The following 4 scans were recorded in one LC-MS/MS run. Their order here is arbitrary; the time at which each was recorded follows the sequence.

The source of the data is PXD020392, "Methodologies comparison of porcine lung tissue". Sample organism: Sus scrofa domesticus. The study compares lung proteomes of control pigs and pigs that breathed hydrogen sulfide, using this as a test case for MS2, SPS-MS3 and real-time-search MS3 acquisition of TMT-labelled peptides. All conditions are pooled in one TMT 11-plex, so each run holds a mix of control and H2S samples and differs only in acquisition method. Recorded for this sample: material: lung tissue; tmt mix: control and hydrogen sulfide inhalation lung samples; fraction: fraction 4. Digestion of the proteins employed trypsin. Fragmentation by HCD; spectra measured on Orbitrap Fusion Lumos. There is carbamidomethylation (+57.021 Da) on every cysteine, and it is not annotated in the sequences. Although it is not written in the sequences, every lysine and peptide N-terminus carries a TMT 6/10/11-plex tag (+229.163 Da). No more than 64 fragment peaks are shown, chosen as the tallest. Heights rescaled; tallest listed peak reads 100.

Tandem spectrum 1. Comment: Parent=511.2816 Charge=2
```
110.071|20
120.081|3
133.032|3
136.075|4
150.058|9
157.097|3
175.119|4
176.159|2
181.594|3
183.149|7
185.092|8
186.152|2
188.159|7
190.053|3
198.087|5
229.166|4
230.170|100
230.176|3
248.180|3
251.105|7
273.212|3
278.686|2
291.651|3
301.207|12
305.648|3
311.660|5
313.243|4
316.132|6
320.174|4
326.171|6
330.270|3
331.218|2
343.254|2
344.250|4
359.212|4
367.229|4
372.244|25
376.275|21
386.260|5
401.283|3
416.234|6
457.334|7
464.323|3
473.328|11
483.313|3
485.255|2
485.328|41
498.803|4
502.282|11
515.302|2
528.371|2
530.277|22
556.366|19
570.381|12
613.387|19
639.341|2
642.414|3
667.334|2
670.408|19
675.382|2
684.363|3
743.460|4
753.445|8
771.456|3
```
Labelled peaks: 150.058 y1 +M | 251.105 y2 +T | 301.207 b1 +A | 372.244 b2 +A | 485.328 b3 +L | 556.366 b4 +A | 613.387 b5 +G | 670.408 b6 +G | 771.456 b7 +T | 753.445 b7-H2O | 273.212 a1 | 344.250 a2 | 457.334 a3 | 528.371 a4 | 642.414 a6 | 743.460 a7 | 230.170 cleaved tag
Plausible peptides:
  AALAGGTTM - 99%
Recorded at 88.9 min

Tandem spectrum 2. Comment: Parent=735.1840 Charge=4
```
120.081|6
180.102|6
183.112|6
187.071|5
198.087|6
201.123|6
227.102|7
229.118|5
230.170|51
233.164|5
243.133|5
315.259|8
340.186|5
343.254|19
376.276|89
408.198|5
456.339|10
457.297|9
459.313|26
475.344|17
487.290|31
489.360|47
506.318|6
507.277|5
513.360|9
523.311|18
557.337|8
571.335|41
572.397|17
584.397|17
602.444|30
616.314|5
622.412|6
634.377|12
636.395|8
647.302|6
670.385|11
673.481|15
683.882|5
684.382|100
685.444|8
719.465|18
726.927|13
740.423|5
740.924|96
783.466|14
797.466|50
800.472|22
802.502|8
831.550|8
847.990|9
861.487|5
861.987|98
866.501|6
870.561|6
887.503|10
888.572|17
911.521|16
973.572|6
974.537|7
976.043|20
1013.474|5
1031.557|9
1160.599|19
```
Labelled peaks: 376.276 y1 +K | 489.360 y2 +L | 602.444 y3 +L | 673.481 y4 +A | 831.550 y6 +GT | 888.572 y7 +G | 616.314 b4 | 973.572 b5 +K | 487.290 b5(2+) | 571.335 b7(2+) +PA | 684.382 b9(2+) +PE | 740.924 b10(2+) +L | 797.466 b11(2+) +L | 861.987 b12(2+) +E | 911.521 b13(2+) +V | 976.043 b14(2+) +E | 870.561 y7-H2O | 201.123 EV-CO internal | 227.102 PE internal | 229.118 EV internal | 243.133 EL internal | 340.186 PEL internal | 230.170 cleaved tag
Plausible peptides:
  GEAEKPAPELLEVEVGGTALLK - 99%
Recorded at 147.4 min

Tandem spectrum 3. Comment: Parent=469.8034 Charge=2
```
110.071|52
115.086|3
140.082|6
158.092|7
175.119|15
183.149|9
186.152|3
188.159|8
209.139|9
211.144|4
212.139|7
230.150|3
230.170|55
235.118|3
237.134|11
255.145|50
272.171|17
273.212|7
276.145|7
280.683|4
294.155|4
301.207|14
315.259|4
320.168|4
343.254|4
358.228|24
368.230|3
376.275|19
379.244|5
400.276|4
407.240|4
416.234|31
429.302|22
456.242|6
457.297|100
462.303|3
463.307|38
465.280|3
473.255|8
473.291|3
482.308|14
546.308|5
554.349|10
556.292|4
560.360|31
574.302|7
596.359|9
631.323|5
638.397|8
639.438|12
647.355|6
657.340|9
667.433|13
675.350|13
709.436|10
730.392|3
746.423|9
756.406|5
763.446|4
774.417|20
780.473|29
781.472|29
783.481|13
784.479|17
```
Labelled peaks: 175.119 y1 +R | 272.171 y2 +P | 482.308 y4 +PI | 638.397 y6 +GV | 301.207 b1 +A | 358.228 b2 +G | 457.297 b3 +V | 554.349 b4 +P | 667.433 b5 +I | 158.092 y1-NH3 | 255.145 y2-NH3 | 368.230 y3-NH3 | 465.280 y4-NH3 | 273.212 a1 | 429.302 a3 | 639.438 a5 | 230.170 cleaved tag
Plausible peptides:
  AGVPIPR - 99%
Recorded at 68.1 min

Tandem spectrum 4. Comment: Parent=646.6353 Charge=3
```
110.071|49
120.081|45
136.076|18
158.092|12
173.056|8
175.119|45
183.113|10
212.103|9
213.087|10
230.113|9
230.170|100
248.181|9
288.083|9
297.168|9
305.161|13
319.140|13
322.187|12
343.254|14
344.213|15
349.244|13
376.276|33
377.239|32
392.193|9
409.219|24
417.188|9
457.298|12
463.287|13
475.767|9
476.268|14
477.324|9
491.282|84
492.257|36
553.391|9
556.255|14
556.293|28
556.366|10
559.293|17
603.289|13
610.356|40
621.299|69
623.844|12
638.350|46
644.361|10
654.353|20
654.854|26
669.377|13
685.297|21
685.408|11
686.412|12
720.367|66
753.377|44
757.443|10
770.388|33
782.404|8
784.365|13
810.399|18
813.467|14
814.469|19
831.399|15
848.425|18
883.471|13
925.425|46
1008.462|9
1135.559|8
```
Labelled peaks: 175.119 y1 +R | 322.187 y2 +F | 409.219 y3 +S | 556.255 y4 +M[+15.9949] | 685.297 y5 +E | 784.365 y6 +V | 377.239 b1 +F | 491.282 b2 +N | 638.350 b3 +F | 753.377 b4 +N[+0.9840] | 810.399 b5 +G | 925.425 b6 +D | 158.092 y1-NH3 | 305.161 y2-NH3 | 392.193 y3-NH3 | 492.257 y4-CH4SO | 621.299 y5-CH4SO | 720.367 y6-CH4SO | 848.425 y7-CH4SO | 1008.462 b7-H2O | 349.244 a1 | 463.287 a2 | 610.356 a3 | 782.404 a5 | 288.083 N[+0.9840]GD internal | 120.081 immonium F | 230.170 cleaved tag
Plausible peptides:
  FNFN[+0.9840]GDTQVEM[+15.9949]SFR - 99%
Recorded at 134.5 min